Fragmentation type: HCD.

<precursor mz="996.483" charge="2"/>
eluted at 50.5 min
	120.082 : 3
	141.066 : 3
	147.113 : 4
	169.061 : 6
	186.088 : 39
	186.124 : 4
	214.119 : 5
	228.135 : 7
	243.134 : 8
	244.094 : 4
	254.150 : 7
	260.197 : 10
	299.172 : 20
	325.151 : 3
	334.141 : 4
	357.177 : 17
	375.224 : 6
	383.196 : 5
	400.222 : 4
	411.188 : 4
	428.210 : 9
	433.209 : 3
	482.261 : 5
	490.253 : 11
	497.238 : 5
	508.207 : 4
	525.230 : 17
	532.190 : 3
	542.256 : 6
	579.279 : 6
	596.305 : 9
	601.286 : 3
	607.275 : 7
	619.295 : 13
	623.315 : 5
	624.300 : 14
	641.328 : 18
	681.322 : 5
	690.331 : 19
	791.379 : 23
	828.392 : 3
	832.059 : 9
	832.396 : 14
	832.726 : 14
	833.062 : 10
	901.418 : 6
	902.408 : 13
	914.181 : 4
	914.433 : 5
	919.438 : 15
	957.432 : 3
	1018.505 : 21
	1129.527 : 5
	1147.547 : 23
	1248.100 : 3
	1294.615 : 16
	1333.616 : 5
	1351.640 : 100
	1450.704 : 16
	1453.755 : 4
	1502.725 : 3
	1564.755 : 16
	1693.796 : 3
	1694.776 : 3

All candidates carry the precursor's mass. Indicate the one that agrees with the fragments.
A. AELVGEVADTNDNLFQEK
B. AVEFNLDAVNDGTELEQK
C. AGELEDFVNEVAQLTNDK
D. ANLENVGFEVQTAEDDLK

D, peptide ANLENVGFEVQTAEDDLK. A count of matched b and y ions gives 2 for A, 2 for B, 1 for C and 21 for D.

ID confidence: 0.99
Labelled peaks:
y12: 1351.640
b2: 186.088
y10: 1147.547
y7: 791.379
y9: 1018.505
b3: 299.172
y6: 690.331
b6: 641.328
int. NLE: 357.177
b5-17: 525.230
y11: 1294.615
y13: 1450.704
y14: 1564.755
y8: 919.438
b6-17: 624.300
y8-17: 902.408
y5: 619.295
y4: 490.253
y2: 260.197
b4: 428.210
int. LE: 243.134
int. NL: 228.135
y3: 375.224
b5: 542.256
y8-18: 901.418
b2-17: 169.061
y12-18: 1333.616
b7-17: 681.322
y10-18: 1129.527
int. NV: 214.119
b6-18: 623.315
b4-17: 411.188
int. EN: 244.094
y1: 147.113
int. NV-28: 186.124
a4: 400.222
int. GFE: 334.141
int. VGFE: 433.209
y15: 1693.796
b8-17: 828.392
y5-18: 601.286
imm. F: 120.082
b9-17: 957.432
b14: 1502.725